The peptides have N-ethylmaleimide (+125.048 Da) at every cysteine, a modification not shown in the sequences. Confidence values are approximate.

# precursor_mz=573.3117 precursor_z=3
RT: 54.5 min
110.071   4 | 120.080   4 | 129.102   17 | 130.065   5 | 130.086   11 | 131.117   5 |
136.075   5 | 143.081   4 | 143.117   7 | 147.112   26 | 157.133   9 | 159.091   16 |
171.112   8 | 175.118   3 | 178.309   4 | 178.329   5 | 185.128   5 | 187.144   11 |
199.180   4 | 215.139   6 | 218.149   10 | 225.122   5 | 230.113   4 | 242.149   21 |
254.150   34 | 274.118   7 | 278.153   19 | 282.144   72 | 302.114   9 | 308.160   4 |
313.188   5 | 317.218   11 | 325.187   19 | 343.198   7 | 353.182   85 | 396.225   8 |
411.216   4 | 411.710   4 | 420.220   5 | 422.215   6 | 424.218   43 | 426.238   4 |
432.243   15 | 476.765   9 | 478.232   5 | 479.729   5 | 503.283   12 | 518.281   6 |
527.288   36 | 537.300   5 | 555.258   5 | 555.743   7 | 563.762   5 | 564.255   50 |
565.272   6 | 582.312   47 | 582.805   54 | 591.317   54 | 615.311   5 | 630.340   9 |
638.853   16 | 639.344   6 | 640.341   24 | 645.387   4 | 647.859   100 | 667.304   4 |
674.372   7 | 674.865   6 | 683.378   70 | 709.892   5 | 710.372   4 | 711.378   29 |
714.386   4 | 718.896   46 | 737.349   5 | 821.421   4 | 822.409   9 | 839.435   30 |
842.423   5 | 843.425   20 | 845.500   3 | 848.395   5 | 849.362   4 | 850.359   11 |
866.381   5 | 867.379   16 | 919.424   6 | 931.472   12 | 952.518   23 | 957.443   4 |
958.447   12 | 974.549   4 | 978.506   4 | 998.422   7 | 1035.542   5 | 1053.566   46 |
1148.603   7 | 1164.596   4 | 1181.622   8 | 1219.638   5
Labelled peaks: 647.859 y_12²⁺ | 353.182 b_4 | 282.144 b_3 | 683.378 y_13²⁺ | 582.805 y_11-NH3²⁺ | 591.317 y_11²⁺ | 582.312 y_11-H2O²⁺ | 718.896 y_14²⁺ | 1053.566 y_10 | 424.218 b_5 | 527.288 y_10²⁺ | 254.150 a_3 | 839.435 y_8 | 711.378 y_7 | 147.112 y_1 | 640.341 y_6 | 952.518 y_9 | 242.149 internal LQ | 325.187 a_4 | 129.102 y_1-H2O | 638.853 y_12-H2O²⁺ | 432.243 y_4 | 503.283 y_5 | 317.218 y_3 | 187.144 internal TL-CO | 130.086 y_1-NH3 | 218.149 y_2 | 822.409 y_8-NH3 | 476.765 y_9²⁺ | 157.133 internal AL-CO | 171.112 internal AV | 396.225 a_5 | 1181.622 y_11 | 674.372 y_13-H2O²⁺ | 143.117 internal AV-CO | 343.198 internal LQT | 674.865 y_13-NH3²⁺ | 518.281 y_10-H2O²⁺ | 215.139 internal TL | 639.344 y_12-NH3²⁺ | 313.188 internal ALQ | 709.892 y_14-H2O²⁺ | 420.220 y_8²⁺ | 185.128 internal AL | 537.300 b_6 | 110.071 imm. H | 1164.596 y_11-NH3 | 411.710 y_8-NH3²⁺ | 821.421 y_8-H2O | 230.113 internal QT | 411.216 y_8-H2O²⁺ | 143.081 internal AA
Proposed peptides:
- (-18.01)-EAVAALQTLQAHADVAK, 75%
Neutral mass: 1716.913 Da

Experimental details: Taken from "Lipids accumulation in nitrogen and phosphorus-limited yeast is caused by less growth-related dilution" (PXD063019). Organisms in this study: Yarrowia lipolytica and Rhodotorula toruloides. Experimental condition: strain: IFO0880; material: cells; method: label-free data-dependent acquisition, Orbitrap Fusion Lumos. The sample was digested using trypsin. Frag. method: HCD.